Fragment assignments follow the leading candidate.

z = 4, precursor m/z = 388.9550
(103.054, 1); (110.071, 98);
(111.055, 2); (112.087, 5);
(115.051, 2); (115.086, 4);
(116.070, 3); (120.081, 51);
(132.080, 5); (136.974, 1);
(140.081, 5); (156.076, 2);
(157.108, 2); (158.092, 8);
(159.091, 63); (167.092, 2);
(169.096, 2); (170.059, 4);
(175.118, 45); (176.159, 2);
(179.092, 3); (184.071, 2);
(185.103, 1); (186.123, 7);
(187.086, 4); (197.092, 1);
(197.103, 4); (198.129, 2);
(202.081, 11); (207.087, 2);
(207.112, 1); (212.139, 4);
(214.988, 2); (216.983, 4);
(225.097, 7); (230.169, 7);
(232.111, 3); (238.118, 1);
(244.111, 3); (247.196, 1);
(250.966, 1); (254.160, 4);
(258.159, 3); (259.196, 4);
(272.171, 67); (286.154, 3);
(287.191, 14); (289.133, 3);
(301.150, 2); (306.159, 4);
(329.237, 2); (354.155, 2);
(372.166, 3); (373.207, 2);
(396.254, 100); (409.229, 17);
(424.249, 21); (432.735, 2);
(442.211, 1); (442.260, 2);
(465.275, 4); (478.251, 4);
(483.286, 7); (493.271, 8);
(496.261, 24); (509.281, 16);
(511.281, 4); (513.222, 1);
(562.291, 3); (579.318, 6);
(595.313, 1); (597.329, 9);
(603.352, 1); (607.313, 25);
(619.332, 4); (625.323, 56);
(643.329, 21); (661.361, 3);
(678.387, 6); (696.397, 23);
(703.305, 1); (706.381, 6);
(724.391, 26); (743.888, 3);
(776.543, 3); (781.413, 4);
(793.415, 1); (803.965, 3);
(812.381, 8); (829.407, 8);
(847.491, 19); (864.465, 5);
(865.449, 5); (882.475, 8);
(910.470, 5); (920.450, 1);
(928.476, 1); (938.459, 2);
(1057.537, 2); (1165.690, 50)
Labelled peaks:
mz,ion
175.12,y1 +R
272.17,y2 +P
409.23,y3 +H
496.26,y4 +S
643.33,y5 +F
829.41,y6 +W
928.48,y7 +V
287.19,b1 +[TMT6plex]-G
424.25,b2 +H
511.28,b3 +S
625.32,b4 +N
724.39,b5 +V
910.47,b6 +W
1057.54,b7 +F
157.11,y1-18
158.09,y1-17
254.16,y2-18
478.25,y4-18
812.38,y6-17
493.27,b3-18
607.31,b4-18
706.38,b5-18
259.20,a1
396.25,a2
483.29,a3
597.33,a4
696.40,a5
882.48,a6
184.07,int(SN-18)
197.10,int(HS-28)
202.08,int(SN)
207.09,int(HS-18)
225.10,int(HS)
258.16,int(VW-28)
286.15,int(VW)
301.15,int(SNV)
354.16,int(FSH-18)
372.17,int(FSH)
110.07,imm H
112.09,imm R-17
120.08,imm F
159.09,imm W
230.17,intact tag
Rank 1: [TMT6plex]-GHSNVWFSHPR [99%]
Modified residues: a TMT 6/10/11-plex tag on the N-terminus | Molecular formula: C68[13C]4H102N21[15N]O17 | Mass error: +0.7 ppm | Cleavages seen: 10 of 10 | Protein's organism: Nematostella vectensis

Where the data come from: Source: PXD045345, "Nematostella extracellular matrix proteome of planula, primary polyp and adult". The sample comes from Nematostella vectensis. Recorded for this sample: material: decellularized mesoglea (extracellular matrix). Digestion of the proteins employed trypsin. Instrument of acquisition: Q Exactive.